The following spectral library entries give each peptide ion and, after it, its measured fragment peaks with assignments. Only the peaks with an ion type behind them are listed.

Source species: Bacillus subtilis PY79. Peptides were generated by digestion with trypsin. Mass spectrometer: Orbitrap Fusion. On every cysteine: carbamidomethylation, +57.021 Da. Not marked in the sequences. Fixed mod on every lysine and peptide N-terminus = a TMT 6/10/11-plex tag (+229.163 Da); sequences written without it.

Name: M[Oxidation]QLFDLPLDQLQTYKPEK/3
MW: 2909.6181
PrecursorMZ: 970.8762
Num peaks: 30
120.081 11 immonium F
136.076 6 immonium Y
230.171 90 tag ion
326.172 17 DLP internal
343.199 6 LQT internal
376.277 34 y1
377.207 4 b1
441.268 20 b2-CH4SO
454.231 12 PLDQ internal
480.320 8 y4 2+
505.266 5 b2
505.321 6 y2
554.352 17 b3-CH4SO
567.317 5 PLDQL internal
602.373 70 y3
618.352 5 b3
701.420 12 b4-CH4SO
732.948 6 y8 2+
796.976 9 y9 2+
816.448 100 b5-CH4SO
880.446 25 b5
929.532 44 b6-CH4SO
959.633 14 y4
993.529 18 b6
1016.103 5 y13 2+
1122.695 18 y5
1223.741 26 y6
1254.697 13 b9-CH4SO
1351.797 6 y7
1575.919 12 y9-NH3
Certainty: secure, 99%

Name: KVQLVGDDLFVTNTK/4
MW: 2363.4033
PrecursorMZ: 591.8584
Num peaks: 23
120.081 11 immonium F
230.170 5 tag ion
376.277 6 y1
477.325 6 y2
574.343 2 y3-NH3
587.430 1 b1
674.404 2 y4-H2O
675.390 4 y4-NH3
692.416 8 y4
791.485 2 y5
814.558 6 b3
899.645 3 a4
927.642 9 b4
998.716 2 a5
1026.713 10 b5
1083.731 2 b6
1198.755 12 b7
1295.774 2 b8-H2O
1313.786 100 b8
1398.876 5 a9
1426.872 27 b9
1545.944 4 a10
1573.938 6 b10
Certainty: secure, 99%